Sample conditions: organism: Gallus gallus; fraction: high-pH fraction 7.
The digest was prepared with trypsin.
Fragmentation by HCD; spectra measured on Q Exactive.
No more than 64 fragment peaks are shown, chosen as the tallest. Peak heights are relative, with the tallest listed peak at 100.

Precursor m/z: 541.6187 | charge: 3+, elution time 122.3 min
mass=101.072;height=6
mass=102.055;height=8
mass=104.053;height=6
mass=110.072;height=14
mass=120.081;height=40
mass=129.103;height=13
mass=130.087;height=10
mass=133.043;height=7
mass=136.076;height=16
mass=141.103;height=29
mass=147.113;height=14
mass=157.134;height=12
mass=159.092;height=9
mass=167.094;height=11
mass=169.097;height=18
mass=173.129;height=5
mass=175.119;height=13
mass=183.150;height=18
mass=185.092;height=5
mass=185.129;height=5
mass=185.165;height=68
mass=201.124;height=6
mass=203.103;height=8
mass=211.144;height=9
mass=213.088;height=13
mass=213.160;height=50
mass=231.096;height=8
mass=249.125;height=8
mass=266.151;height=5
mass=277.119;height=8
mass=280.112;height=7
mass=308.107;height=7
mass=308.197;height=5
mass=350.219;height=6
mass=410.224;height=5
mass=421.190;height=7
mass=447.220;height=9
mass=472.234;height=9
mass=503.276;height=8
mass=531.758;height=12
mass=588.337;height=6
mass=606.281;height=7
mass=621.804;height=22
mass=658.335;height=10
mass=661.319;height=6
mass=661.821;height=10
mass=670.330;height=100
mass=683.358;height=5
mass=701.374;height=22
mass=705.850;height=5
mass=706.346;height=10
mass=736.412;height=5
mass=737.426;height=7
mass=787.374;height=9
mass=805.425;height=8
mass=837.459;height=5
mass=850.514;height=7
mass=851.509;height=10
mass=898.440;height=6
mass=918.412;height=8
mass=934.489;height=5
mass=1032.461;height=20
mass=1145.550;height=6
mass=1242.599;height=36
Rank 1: VLAPPINMESVH(cam)MK (medium, 70%)
Marked peaks: 102.055 = Imm-E | 104.053 = Imm-M | 110.072 = Imm-H | 129.103 = y1-H2O | 130.087 = y1-NH3 | 141.103 = internal AP-CO | 147.113 = y1 | 157.134 = internal LA-CO | 169.097 = internal AP | 183.150 = internal PI-CO | 185.129 = internal LA | 185.165 = a2 | 211.144 = internal PI | 213.160 = b2 | 266.151 = internal APP | 308.197 = internal PPI | 447.220 = y11+++ | 472.234 = y3 | 621.804 = y10++ | 658.335 = y5 | 661.319 = y11-H2O++ | 661.821 = y11-NH3++ | 670.330 = y11++ | 705.850 = y12++ | 787.374 = y6 | 918.412 = y7 | 1032.461 = y8 | 1145.550 = y9 | 1242.599 = y10